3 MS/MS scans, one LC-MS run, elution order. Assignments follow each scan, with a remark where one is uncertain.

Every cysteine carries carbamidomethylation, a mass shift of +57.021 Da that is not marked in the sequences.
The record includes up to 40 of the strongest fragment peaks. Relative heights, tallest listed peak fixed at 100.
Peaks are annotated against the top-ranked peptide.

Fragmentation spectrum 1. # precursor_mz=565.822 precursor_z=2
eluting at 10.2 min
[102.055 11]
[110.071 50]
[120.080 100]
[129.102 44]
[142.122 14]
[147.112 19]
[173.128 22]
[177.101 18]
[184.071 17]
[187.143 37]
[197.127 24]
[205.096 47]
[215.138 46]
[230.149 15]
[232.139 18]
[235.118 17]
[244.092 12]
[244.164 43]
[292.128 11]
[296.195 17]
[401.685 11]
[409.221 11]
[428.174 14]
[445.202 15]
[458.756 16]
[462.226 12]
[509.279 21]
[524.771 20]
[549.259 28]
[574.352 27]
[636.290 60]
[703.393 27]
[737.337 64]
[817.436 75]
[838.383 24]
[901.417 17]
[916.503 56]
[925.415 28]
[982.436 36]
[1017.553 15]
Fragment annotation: none made
Assignment: none found
Precursor neutral mass: 1129.629 Da

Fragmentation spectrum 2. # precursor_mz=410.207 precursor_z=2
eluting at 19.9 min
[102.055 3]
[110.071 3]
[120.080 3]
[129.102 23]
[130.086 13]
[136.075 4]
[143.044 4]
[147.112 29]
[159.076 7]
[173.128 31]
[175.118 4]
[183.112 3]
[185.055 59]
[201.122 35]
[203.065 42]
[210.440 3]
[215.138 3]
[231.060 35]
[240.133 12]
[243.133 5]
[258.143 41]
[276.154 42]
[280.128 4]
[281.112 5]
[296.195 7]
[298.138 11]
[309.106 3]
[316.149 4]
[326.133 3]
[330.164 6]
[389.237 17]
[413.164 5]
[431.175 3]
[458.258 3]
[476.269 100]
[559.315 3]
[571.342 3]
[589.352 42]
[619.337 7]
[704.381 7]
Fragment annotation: 147.112 (y1 +K), 389.237 (y3 +EL), 476.269 (y4 +S), 589.352 (y5 +I), 704.381 (y6 +D), 231.060 (b2 +DD), 431.175 (b4 +IS), 129.102 (y1-H2O), 130.086 (y1-NH3), 458.258 (y4-H2O), 571.342 (y5-H2O), 326.133 (b3-H2O), 413.164 (b4-H2O), 203.065 (a2), 316.149 (a3), 173.128 (int(IS-CO)), 183.112 (int(IS-H2O)), 201.122 (int(IS)), 215.138 (int(EL-CO)), 243.133 (int(EL)), 330.164 (int(ISE)), 102.055 (imm. E)
Assignment: DDISELK, probability 0.70 or DDISLEK, probability 0.20
The order of two neighbouring residues is in doubt.
Precursor neutral mass: 818.399 Da

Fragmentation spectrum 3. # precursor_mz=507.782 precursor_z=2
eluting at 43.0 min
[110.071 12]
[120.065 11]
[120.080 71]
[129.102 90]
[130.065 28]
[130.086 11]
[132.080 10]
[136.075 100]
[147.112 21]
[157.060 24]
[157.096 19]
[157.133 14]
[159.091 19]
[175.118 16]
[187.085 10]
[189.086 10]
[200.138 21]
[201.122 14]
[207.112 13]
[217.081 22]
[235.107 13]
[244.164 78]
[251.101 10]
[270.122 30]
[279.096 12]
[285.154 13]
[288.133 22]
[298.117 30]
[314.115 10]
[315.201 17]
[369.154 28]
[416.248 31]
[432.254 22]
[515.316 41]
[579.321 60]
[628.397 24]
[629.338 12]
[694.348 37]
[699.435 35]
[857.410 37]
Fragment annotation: 147.112 (y1 +K), 244.164 (y2 +P), 315.201 (y3 +A), 416.248 (y4 +T), 515.316 (y5 +V), 628.397 (y6 +L), 699.435 (y7 +A), 129.102 (y1-H2O), 130.086 (y1-NH3), 298.117 (b2-H2O), 369.154 (b3-H2O), 288.133 (a2), 159.091 (imm. W)
Assignment: EWALVTAPK, probability 0.99
Mods: none
Molecular formula: C48H75N11O13
Calculated mass: 1013.5546 Da
Bond coverage: 7 of 8
Source protein: aldehyde dehydrogenase (NAD(+)) (LOC116299278, A0A6P8I715)
Precursor neutral mass: 1013.549 Da

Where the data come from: The origin of the sample is Actinia fragacea. SDT lysis with sonication (tissues homogenised), FASP with trypsin digestion, C18 desalting; nano-LC-MS/MS on PepMap C18 column, Q Exactive HF, positive mode, data-dependent top-15 acquisition. Sample details: extract: SDT buffer protein extract, trypsin digest. Peptides were produced with trypsin as the protease. Fragmentation was carried out by HCD, with Q Exactive HF as the instrument.